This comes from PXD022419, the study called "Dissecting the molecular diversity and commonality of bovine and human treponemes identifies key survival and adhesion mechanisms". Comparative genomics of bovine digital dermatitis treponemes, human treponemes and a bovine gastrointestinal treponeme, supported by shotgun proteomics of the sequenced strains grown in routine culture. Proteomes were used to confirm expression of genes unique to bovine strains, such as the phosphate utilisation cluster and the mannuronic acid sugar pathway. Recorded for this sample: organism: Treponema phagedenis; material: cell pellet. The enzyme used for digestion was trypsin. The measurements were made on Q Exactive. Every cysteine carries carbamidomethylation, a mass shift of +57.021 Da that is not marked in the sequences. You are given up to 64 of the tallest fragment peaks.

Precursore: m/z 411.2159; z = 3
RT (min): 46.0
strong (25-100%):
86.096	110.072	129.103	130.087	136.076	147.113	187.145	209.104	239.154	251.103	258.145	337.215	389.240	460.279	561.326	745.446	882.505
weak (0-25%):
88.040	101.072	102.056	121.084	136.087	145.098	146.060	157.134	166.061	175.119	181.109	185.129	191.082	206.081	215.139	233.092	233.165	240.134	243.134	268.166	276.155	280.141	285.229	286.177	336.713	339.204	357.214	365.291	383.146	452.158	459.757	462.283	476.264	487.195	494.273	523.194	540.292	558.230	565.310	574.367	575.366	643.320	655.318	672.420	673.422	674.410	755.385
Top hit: DYAHALTALEK
Confidence in the match: 0.99
Other candidates: none
PTMs: none
Chemical formula: C55H86N14O18
Error: +1.1 ppm
Share of listed intensity explained: 67%
Bonds covered: 8 of 10
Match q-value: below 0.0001
Protein: Tetratricopeptide repeat protein (FUT82_07440, A0A0B7H114)
Location: 220-230
Peak annotations: y1 (147.11), y2 (276.16), y3 (389.24), y4 (460.28), y5 (561.33), y6 (674.41), y7 (745.45), y8 (882.51), b4 (487.20), b5 (558.23), y1-H2O (129.10), y1-NH3 (130.09), y2-H2O (258.15), a1 (88.04), a2 (251.10), internal AL-CO (157.13), internal AH-CO (181.11), internal AL (185.13), internal LT-CO (187.15), internal AH (209.10), internal LT (215.14), internal LE (243.13), internal ALT-H2O (268.17), internal AHA (280.14), internal ALT (286.18), internal ALTA (357.21), Imm-L/I (86.10), Imm-E (102.06), Imm-H (110.07), Imm-Y (136.08)